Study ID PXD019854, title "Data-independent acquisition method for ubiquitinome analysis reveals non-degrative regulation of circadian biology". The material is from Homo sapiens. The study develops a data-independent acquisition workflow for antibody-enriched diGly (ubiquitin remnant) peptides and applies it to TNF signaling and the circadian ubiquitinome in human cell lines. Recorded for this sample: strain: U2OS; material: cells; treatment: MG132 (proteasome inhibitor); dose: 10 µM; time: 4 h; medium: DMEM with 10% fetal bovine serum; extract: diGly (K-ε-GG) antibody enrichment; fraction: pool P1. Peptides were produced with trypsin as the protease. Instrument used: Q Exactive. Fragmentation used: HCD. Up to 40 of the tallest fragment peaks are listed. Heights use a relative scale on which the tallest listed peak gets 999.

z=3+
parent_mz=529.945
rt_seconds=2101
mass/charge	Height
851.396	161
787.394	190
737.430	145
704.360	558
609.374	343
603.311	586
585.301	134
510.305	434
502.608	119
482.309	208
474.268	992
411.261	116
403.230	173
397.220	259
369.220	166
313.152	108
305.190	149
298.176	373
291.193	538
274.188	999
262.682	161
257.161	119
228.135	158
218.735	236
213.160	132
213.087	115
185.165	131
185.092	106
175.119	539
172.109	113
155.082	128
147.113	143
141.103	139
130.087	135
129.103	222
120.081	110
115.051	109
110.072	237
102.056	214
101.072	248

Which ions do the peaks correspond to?
y1 (175.119) | y2 (274.188) | y3 (403.230) | y4 (474.268) | y5 (603.311) | y6 (704.360) | y7 (851.396) | b2 (155.082) | b3 (397.220) | b4 (510.305) | b5 (609.374) | b5++ (305.190) | b6 (737.430) | b6++ (369.220) | y2-NH3 (257.161) | y5-H2O (585.301) | y7-CH4SO (787.394) | a4 (482.309) | int(IV-CO) (185.165) | int(IV) (213.160) | int(VQ) (228.135) | imm(Q) (101.072) | imm(E) (102.056)

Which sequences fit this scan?
PGK[GG]IVQM[Oxidation]TEAEVR
Estimated confidence: 99%
Other possibilities: none close